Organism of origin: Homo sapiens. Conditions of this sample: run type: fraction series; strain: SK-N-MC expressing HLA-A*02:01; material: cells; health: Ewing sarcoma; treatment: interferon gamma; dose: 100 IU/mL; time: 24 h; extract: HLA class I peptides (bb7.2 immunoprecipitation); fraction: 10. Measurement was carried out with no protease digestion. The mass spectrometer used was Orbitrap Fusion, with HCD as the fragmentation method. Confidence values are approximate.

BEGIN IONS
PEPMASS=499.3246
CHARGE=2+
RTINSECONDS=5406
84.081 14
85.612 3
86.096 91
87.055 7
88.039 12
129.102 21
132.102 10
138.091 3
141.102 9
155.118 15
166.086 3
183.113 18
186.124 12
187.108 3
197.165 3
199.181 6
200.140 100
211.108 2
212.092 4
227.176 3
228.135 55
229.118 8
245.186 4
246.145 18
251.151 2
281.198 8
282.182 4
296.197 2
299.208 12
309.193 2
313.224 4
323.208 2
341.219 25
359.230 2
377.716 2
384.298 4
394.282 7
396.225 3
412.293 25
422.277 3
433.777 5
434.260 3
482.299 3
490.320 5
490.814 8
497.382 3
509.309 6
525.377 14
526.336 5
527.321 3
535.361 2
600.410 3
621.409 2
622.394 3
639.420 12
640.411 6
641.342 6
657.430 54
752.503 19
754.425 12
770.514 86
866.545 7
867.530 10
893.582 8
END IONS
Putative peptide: NLLGKLINI
Est. probability: 0.99
Modifications: none; Chemical formula: C46H84N12O12; Calculated monoisotopic mass: 996.6332 Da; Mass error: +1.5 ppm; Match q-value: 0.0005; Protein's organism: Homo sapiens; Neutral mass: 996.635 Da; Residues whose order the peaks leave open: N1-L2
Interpreted peaks: 84.08 imm(K-NH3) | 86.10 imm(L/I) | 87.06 a1+ | 132.10 y1+ | 186.12 GK internal | 199.18 LL-CO internal | 200.14 a2+ | 211.11 b2-NH3+ | 227.18 LL internal | 228.14 b2+ | 229.12 y2-NH3+ | 246.15 y2+ | 299.21 LGK internal | 313.22 a3+ | 323.21 b3-H2O+ | 341.22 b3+ | 359.23 y3+ | 412.29 LLGK internal | 433.78 b8++ | 490.32 precursor-H2O++ | 490.81 precursor-NH3++ | 509.31 b5-NH3+ | 526.34 b5+ | 600.41 y5+ | 621.41 b6-H2O+ | 622.39 b6-NH3+ | 639.42 b6+ | 657.43 y6+ | 752.50 b7+ | 770.51 y7+ | 866.55 b8+